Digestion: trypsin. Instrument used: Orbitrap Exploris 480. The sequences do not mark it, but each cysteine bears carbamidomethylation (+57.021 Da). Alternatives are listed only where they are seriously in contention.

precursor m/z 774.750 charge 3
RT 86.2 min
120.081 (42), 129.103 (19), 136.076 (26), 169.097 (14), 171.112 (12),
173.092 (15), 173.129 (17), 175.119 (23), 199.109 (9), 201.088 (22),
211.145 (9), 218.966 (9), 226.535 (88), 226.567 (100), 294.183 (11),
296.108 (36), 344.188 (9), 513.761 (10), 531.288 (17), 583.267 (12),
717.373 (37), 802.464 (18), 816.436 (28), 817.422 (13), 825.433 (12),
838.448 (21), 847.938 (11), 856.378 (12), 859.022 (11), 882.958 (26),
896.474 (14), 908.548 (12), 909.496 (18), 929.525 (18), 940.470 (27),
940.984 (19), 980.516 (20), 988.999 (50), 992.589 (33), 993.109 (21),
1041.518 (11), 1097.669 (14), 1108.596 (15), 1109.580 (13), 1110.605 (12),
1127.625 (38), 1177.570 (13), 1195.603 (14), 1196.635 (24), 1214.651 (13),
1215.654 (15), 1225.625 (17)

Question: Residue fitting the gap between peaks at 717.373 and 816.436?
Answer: It works out to 99.063, which fits valine (V) (residue mass 99.068).

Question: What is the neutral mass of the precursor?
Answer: It is 2321.228 Da, since (m/z − 1.00728) × 3 gives that value.

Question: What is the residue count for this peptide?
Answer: It contains 20 residues.

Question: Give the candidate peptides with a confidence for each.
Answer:
1. GLWRPIDAAQSPTLVWENLR: 99%

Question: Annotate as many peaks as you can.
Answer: b2 171.11, y1 175.12, y4 531.29, y5 717.37, y6 816.44, b7 838.45, y15-H2O++ 847.94, b16++ 896.47, b8 909.50, y7 929.53, b9 980.52, b10 1108.60, y9-NH3 1110.61, y9 1127.63, b11 1195.60, y10-H2O 1196.64, y10 1214.65, y10 isotope 1215.65

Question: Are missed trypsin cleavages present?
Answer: No missed sites.

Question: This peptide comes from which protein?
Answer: Adenylate kinase (ADK1, A0A165TVL9, Daedalea quercina), residues 231 to 250 (other genes whose proteins hold it: 1).